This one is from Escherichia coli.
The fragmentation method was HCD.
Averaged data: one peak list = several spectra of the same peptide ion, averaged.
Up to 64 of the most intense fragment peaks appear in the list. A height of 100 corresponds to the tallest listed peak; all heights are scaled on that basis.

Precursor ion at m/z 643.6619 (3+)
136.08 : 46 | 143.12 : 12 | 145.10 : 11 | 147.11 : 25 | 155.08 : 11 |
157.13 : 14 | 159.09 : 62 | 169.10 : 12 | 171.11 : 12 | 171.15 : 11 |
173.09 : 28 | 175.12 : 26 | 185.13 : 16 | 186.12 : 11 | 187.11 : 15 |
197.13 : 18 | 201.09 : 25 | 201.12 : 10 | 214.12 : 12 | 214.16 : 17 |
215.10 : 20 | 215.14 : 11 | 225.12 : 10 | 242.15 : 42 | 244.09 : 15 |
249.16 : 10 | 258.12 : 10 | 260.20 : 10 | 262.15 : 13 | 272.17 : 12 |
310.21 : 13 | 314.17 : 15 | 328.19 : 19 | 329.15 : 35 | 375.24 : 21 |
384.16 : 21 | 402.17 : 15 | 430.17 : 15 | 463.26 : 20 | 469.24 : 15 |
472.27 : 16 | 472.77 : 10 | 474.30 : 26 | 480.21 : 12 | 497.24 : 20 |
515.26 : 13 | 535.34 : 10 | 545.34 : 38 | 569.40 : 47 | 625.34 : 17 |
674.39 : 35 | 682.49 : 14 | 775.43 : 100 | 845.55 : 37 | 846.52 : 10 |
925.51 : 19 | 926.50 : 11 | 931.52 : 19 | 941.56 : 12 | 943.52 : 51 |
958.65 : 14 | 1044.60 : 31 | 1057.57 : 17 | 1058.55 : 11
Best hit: GDAWID[Oxidation]VVNPATEAVISR
ID confidence: confident
Runners-up: none in contention
Calculated monoisotopic mass: 1927.9640 Da | Share of listed intensity explained: 39% | Backbone bonds with an ion: 11 of 17 | From protein: Lactaldehyde dehydrogenase (aldA, P25553) | Location: 20-37
Explained peaks: 159.09: imm(W); 175.12: y_1; 244.09: b_3; 262.15: y_2; 375.24: y_3; 402.17: a_4; 430.17: b_4; 463.26: y_9-H2O 2+; 472.27: y_9 2+; 472.77: y_9 2+ isotope; 474.30: y_4; 545.34: y_5; 674.39: y_6; 775.43: y_7; 925.51: y_9-H2O; 926.50: y_9-NH3; 943.52: y_9; 1057.57: y_10